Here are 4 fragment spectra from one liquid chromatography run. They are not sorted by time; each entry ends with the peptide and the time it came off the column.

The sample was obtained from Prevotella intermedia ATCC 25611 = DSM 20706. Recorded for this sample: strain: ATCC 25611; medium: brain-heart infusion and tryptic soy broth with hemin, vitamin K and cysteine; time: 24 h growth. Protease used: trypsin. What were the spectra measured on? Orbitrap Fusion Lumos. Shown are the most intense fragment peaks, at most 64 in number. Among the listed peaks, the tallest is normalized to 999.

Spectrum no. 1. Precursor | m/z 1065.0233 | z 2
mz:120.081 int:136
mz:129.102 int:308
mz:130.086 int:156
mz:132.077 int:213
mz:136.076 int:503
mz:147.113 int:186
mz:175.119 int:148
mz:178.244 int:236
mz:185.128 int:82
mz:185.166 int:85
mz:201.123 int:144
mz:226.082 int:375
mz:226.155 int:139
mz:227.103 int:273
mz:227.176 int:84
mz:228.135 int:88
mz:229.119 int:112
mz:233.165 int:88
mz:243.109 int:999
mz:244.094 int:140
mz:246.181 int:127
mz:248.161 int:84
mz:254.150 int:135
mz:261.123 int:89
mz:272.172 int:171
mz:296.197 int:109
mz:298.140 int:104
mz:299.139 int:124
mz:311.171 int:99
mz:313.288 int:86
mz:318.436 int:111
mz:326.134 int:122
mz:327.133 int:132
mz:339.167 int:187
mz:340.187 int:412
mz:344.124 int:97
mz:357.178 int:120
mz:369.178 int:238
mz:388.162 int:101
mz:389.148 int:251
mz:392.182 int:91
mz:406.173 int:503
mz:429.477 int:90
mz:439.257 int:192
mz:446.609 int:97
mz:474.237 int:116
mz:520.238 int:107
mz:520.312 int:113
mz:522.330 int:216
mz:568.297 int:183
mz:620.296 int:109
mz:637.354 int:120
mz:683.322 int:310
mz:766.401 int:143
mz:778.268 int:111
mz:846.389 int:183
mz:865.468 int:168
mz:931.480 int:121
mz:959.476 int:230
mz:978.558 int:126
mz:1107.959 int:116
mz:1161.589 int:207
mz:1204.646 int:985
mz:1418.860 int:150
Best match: NQYYENIPEIVEDYLVK - very high
Assignments: 129.102: y1-H2O+; 130.086: y1-NH3+; 136.076: imm. Y; 147.113: y1+; 201.123: VE-CO internal; 226.082: b2-NH3+; 227.103: PE internal; 228.135: NI internal; 229.119: VE internal; 243.109: b2+; 244.094: EN internal; 246.181: y2+; 299.139: YY-CO internal; 327.133: YY internal; 339.167: ENI-H2O internal; 340.187: IPE internal; 357.178: ENI internal; 388.162: b3-H2O+; 389.148: b3-NH3+; 392.182: DYL internal; 406.173: b3+; 439.257: PEIV internal; 520.238: YENI internal; 522.330: y4+; 568.297: PEIVE internal; 637.354: y5+; 683.322: PEIVED internal; 766.401: y6+; 865.468: y7+; 978.558: y8+; 1204.646: y10+
Eluted at 57.6 min

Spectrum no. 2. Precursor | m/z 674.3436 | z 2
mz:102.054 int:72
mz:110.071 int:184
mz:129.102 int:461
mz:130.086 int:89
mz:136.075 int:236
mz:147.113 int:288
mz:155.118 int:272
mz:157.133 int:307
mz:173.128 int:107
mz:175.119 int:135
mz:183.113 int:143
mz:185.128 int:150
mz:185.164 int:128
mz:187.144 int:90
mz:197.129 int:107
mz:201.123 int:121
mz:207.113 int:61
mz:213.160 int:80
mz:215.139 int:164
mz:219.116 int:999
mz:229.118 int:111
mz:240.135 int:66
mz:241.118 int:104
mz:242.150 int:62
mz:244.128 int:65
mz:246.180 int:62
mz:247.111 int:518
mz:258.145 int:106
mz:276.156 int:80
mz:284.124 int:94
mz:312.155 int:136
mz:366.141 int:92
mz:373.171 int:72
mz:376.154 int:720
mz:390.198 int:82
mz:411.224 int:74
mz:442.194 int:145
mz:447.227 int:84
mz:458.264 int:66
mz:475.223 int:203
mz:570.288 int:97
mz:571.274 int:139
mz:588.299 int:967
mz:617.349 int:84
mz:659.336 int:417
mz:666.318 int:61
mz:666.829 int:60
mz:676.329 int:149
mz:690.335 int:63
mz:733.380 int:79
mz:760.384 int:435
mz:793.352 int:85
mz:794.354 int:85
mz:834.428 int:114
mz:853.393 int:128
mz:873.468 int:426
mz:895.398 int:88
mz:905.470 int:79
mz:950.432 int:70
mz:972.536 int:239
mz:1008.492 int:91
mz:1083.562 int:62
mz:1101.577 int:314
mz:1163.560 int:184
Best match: M(+15.99)VEVLTAPTNEK - very high
Assignments: 102.054: imm. E; 129.102: y1-H2O+; 130.086: y1-NH3+; 147.113: y1+; 183.113: b2-CH4SO+; 185.164: VL-CO internal; 187.144: LT-CO internal; 197.129: LT-H2O internal; 201.123: VE-CO internal; 213.160: VL internal; 215.139: LT internal; 219.116: a2+; 229.118: VE internal; 247.111: b2+; 258.145: y2-H2O+; 276.156: y2+; 312.155: b3-CH4SO+; 373.171: y3-NH3+; 376.154: b3+; 390.198: y3+; 411.224: b4-CH4SO+; 442.194: PTNE internal; 447.227: a4+; 475.223: b4+; 571.274: y5-NH3+; 659.336: y6+; 760.384: b7+; 873.468: y8+; 972.536: y9+; 1083.562: y10-H2O+; 1101.577: y10+
Eluted at 29.6 min

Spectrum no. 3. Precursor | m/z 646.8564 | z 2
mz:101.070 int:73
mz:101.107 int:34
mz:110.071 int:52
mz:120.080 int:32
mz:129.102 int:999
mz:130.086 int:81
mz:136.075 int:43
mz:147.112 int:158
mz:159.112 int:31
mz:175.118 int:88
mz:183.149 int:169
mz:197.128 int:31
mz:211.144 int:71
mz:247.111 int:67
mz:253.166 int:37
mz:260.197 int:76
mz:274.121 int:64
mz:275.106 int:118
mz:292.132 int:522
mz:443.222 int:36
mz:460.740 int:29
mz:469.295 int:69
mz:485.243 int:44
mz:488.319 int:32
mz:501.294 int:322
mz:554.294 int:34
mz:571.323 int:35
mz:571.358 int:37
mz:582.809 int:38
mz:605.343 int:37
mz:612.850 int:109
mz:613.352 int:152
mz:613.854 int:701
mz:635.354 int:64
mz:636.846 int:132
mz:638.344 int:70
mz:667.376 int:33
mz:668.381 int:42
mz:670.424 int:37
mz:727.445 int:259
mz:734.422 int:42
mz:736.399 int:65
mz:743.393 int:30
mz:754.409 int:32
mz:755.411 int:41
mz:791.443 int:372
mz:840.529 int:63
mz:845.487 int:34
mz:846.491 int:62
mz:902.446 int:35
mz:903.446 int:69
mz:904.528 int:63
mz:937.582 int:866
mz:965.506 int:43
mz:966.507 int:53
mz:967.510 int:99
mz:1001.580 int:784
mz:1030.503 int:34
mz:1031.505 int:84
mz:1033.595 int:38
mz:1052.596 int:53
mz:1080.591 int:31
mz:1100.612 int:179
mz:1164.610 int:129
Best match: KM(+31.99)PIGVM(+15.99)VTLR - high
Assignments: 101.107: a1+; 175.118: y1+; 274.121: b2-H2O+; 275.106: b2-NH3+; 292.132: b2+; 469.295: y9-CH4SO++; 485.243: b4-NH3+; 488.319: y4+; 501.294: y9++; 571.358: y5-CH4SO+; 582.809: y10++; 635.354: y5+; 638.344: p-NH3++; 670.424: y6-CH4SO+; 727.445: y7-CH4SO+; 734.422: y6+; 791.443: y7+; 840.529: y8-CH4SO+; 904.528: y8+; 937.582: y9-CH4SO+; 1001.580: y9+; 1100.612: y10-CH4SO+; 1164.610: y10+
Eluted at 30.4 min

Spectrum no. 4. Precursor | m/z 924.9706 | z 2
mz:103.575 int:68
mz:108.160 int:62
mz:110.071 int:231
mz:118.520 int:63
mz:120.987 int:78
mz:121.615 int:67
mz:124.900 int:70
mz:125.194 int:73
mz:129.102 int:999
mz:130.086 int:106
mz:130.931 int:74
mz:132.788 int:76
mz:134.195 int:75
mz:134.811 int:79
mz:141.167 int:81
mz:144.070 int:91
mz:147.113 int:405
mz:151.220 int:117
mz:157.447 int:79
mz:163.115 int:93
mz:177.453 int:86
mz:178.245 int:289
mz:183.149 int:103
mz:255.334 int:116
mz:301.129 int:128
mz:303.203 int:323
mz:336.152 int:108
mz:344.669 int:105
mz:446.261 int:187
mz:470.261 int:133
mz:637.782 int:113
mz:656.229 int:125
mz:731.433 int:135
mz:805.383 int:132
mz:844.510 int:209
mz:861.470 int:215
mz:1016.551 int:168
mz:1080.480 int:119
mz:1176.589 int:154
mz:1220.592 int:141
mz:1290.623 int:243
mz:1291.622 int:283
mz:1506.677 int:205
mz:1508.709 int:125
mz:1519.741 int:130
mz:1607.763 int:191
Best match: KITSENC(+57.02)GDLTAIE(+14.02)GVK - high
Assignments: 129.102: y1-H2O+; 130.086: y1-NH3+; 147.113: y1+; 303.203: y3+; 446.261: y4+; 731.433: y7+; 844.510: y8+; 1016.551: y10+; 1176.589: y11+; 1290.623: b12+; 1291.622: b12+ M+1; 1607.763: y15+
Eluted at 34.6 min